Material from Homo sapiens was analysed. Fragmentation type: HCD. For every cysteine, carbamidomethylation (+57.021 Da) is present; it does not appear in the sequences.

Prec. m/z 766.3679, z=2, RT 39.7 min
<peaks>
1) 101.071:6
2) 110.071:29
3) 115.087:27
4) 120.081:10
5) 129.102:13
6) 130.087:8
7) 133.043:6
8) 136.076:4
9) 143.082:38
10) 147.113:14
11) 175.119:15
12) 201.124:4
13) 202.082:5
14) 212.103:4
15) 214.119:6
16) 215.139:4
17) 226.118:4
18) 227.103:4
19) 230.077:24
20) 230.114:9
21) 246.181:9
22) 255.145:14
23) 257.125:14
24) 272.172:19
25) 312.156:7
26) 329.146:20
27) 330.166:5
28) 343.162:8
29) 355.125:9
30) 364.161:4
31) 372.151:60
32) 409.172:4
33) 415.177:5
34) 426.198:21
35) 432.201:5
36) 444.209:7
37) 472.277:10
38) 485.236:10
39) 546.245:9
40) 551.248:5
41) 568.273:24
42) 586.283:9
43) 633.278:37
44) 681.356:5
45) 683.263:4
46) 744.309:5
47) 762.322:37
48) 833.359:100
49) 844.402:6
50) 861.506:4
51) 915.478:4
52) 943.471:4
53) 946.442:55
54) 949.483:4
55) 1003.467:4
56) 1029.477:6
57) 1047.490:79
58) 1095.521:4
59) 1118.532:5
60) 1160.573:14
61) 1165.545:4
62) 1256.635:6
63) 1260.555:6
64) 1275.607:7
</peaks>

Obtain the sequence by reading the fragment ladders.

The precursor has m/z 766.3679 and charge 2+, which gives a neutral mass of 1530.721 Da.

y-ion ladder, read starting at the C-terminus, from H2O plus a proton (19.018):
y1 175.119: +156.101 = R
y2 272.172: +97.053 = P
y3 432.201: +160.029 = C(+57.02)
y4 546.245: +114.044 = N
y5 633.278: +87.033 = S
y6 762.322: +129.044 = E
y7 833.359: +71.037 = A
y8 946.442: +113.083 = L/I
y9 1047.490: +101.048 = T
y10 1160.573: +113.083 = L/I
y11 1275.607: +115.034 = D
From the end of the y ladder to the whole peptide (MH+): 256.12 = possibly Q + Q

b ions in order from the N-terminus, measured from a proton (1.007):
b ion 143.082: +142.075 = possibly A + A
b ion 257.125: +114.043 = N
b ion 372.151: +115.026 = D
b ion 485.236: +113.085 = L/I
b ion 586.283: +101.047 = T
b ion 1260.555: +674.272 = an unresolved gap
How far from the last b ion to MH+ minus water? 253.16 = possibly P + R

From these steps alone: <142.075>NDLTLAESNCPR. L = Leu or Ile.

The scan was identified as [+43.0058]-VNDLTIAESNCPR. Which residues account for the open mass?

142.075: [+43.0058]-V, 142.074 by calculation
The peptide's calculated mass is 1530.710 Da.

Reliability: 0.99
Annotated peaks:
y1	175.119
y2	272.172
y3	432.201
y4	546.245
y5	633.278
y6	762.322
y7	833.359
y8	946.442
y9	1047.490
y10	1160.573
y11	1275.607
b1	143.082
b2	257.125
b3	372.151
b4	485.236
b5	586.283
b11	1260.555
y2-NH3	255.145
y3-NH3	415.177
y6-H2O	744.309
y9-H2O	1029.477
b3-NH3	355.125
b5-H2O	568.273
b6-H2O	681.356
a1	115.087
SN internal	202.082
LT internal	215.139
ND internal	230.077
DLT-H2O internal	312.156
DLT internal	330.166
NDL internal	343.162
NDLT internal	444.209
imm C(cam)	133.043